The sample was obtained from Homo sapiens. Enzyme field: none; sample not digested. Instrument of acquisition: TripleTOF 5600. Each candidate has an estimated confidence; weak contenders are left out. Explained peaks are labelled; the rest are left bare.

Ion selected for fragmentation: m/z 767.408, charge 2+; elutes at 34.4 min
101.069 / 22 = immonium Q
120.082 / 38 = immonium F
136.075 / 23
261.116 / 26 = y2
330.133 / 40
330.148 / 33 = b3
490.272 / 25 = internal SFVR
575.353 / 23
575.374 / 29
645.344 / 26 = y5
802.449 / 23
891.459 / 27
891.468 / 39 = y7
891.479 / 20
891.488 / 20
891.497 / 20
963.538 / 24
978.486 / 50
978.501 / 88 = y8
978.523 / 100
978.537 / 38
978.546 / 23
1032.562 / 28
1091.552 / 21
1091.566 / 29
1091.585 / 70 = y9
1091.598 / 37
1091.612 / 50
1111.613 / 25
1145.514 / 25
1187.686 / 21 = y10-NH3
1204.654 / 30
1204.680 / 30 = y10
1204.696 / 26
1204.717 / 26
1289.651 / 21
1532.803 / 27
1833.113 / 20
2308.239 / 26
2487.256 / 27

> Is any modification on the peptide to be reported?
No, nothing to report.

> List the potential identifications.
#1 NSQLLSFVRDLNQ	0.99

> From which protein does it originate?
Transferrin receptor protein 1 (TFRC, P02786), residues 615 to 627.

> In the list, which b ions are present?
b3.